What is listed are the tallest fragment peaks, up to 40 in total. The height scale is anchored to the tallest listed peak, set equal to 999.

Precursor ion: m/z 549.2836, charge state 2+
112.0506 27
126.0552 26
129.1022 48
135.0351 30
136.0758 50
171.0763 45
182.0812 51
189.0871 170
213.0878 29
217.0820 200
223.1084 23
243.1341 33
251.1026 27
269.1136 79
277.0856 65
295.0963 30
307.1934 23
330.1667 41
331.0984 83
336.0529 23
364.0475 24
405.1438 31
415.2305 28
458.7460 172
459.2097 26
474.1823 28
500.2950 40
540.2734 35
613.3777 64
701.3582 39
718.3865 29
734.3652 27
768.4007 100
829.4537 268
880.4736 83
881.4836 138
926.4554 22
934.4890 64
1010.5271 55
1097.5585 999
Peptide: SEIGRSAKSY (0.99)
Mods: none
Molecular formula: C46H76N14O17
Monoisotopic mass: 1096.5513 Da
Precursor error: +1.2 ppm
Explained intensity: 74%
Bonds covered: 6 of 9
From protein: Transcription initiation factor TFIID subunit 8 (TAF8, Q7Z7C8)
Residues: 70-79
Taxon: Homo sapiens
Residues the ladder does not order: G4-A7
Fragment assignments: [(136.0758, "imm. Y"), (182.0812, "y1"), (189.0871, "a2"), (217.0820, "b2"), (243.1341, "internal EI"), (251.1026, "y2-H2O"), (269.1136, "y2"), (330.1667, "b3"), (415.2305, "b8++"), (458.7460, "b9++"), (540.2734, "precursor-H2O++"), (701.3582, "b7"), (768.4007, "y7"), (829.4537, "b8"), (881.4836, "y8"), (1010.5271, "y9"), (1097.5585, "precursor")]

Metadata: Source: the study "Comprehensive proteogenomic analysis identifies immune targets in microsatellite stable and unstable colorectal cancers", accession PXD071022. Biological source: Homo sapiens. Sample preparation did not include digestion with a protease. MS/MS acquired on Orbitrap Ascend.